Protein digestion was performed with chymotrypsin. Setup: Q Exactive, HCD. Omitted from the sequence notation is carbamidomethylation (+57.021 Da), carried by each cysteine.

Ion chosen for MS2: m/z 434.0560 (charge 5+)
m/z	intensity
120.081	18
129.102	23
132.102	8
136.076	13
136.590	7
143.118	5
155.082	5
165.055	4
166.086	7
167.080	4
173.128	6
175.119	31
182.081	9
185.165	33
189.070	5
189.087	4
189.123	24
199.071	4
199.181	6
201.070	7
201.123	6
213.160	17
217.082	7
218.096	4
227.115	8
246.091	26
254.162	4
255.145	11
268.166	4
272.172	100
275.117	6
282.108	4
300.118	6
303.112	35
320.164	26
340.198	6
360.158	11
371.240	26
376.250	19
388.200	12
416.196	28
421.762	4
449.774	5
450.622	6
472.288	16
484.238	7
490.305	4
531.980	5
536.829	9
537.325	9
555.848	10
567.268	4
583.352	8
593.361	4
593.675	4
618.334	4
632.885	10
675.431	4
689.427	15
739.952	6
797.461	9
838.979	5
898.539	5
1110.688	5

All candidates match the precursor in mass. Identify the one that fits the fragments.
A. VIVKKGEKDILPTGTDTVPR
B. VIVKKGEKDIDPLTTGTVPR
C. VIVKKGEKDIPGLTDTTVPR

C: VIVKKGEKDIPGLTDTTVPR.

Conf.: very high
Fragment ions:
* 272.172 = y(2)
* 185.165 = a(2)
* 175.119 = y(1)
* 371.240 = y(3)
* 213.160 = b(2)
* 472.288 = y(4)
* 689.427 = b(13)^2+
* 255.145 = y(2)-17
* 555.848 = b(10)^2+
* 632.885 = b(12)^2+
* 797.461 = b(15)^2+
* 136.590 = y(2)^2+
* 484.238 = internal PGLTD
* 217.082 = internal TD
* 201.123 = internal TV
* 739.952 = b(14)^2+
* 173.128 = internal TV-28
* 838.979 = b(16)-18^2+
* 531.980 = b(15)^3+
* 1110.688 = b(10)
* 155.082 = internal PG
* 254.162 = y(2)-18
* 490.305 = b(9)-18^2+
* 199.071 = internal TD-18
* 189.087 = internal TD-28
* 268.166 = internal IPG